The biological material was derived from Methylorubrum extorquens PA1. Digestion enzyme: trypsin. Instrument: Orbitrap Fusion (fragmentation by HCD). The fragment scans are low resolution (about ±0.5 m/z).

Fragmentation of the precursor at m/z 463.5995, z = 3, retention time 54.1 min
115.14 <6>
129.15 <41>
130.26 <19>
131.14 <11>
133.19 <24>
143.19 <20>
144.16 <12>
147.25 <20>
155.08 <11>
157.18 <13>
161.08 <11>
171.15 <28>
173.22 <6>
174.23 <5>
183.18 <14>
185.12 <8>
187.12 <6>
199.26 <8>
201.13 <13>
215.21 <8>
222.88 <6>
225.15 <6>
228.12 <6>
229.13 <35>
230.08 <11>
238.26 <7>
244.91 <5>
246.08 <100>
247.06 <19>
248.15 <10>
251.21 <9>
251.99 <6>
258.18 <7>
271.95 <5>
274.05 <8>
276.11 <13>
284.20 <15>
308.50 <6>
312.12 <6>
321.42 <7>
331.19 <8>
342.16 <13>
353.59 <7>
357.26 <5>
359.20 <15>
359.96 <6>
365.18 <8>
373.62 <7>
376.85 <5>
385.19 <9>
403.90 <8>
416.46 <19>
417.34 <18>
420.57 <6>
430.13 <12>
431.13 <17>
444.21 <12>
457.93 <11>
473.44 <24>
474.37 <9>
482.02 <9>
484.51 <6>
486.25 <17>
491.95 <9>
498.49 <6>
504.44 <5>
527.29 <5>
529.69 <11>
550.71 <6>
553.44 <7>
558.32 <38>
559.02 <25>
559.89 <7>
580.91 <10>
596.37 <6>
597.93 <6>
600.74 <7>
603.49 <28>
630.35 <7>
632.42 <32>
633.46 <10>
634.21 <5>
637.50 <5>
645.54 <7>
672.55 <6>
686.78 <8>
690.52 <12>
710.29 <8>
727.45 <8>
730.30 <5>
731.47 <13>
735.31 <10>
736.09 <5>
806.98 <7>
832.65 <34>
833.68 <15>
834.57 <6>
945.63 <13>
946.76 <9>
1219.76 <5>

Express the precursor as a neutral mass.
Evaluating 3 × (m/z − 1.00728) gives 1387.777 Da.

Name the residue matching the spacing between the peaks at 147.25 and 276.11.
With a residue mass of 129.04, glutamate (E) matches the gap of 128.86.

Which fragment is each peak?
y1 +K = 147.25; y2 +E = 276.11; y4 +DI = 504.44; y5 +K = 632.42; y6 +V = 731.47; y7 +T = 832.65; y8 +I = 945.63; y8(2+) = 473.44; y10(2+) +GL = 558.32; b2 +C[Carbamidomethyl]I = 274.05; b3 +G = 331.19; b4 +L = 444.21; y1-H2O = 129.15; y2-H2O = 258.18; b9-H2O(2+) = 491.95; a1 = 133.19; a2 = 246.08; precursor-H2O(3+) = 457.93; y5 isotope = 633.46; y7 isotope = 833.68; y8 isotope = 946.76

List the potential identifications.
C[Carbamidomethyl]IGLITVKDIEK - 99%

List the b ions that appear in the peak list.
b2, b3 and b4.

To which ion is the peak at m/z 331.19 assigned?
Ion b3 is the peak at m/z 331.19: the first 3 residues (CIG), charge 1+.

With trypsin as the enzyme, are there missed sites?
Cleavage did not occur after K8; the total is 1.